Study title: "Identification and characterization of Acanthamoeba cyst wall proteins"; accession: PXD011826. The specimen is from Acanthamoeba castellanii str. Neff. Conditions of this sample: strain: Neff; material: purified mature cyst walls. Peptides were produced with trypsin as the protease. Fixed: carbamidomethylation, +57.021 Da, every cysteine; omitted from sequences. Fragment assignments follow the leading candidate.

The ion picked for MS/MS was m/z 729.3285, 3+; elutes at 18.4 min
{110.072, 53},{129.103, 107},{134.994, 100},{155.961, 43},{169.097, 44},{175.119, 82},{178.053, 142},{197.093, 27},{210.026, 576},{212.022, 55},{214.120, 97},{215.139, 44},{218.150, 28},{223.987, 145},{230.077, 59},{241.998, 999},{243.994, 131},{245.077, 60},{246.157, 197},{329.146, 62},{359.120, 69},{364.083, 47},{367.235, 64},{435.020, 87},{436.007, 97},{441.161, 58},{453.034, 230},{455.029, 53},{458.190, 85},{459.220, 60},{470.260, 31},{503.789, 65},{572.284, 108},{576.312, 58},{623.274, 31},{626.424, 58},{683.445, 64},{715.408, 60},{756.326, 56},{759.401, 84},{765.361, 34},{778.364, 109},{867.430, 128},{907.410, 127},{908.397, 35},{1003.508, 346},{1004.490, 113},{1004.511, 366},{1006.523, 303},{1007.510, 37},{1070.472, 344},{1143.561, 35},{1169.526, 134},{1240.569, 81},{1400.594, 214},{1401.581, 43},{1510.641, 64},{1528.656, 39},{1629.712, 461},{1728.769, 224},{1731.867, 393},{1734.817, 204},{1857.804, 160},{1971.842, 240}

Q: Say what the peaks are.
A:
y1 +R 175.119
y2 +A 246.157
y5 +KSD 576.312
y7 +SD 778.364
y8 +E 907.410
y9 +Y 1070.472
y10 +V 1169.526
y11 +A 1240.569
y12 +C 1400.594
y13 +Q 1528.656
y14 +T 1629.712
y15 +V 1728.769
y16 +E 1857.804
b2 +VN 214.120
b3 +D 329.146
b4 +E 458.190
y13-H2O 1510.641
y13-NH3++ 756.326
b2-NH3 197.093
b4-NH3 441.161
internal NDE 359.120

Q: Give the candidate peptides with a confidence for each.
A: VNDEVTQCAVYESDKSDAR (0.99)

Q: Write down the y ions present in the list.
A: y1, y2, y5, y7, y8, y9, y10, y11, y12, y13, y14, y15 and y16.

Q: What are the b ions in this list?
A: b2, b3 and b4.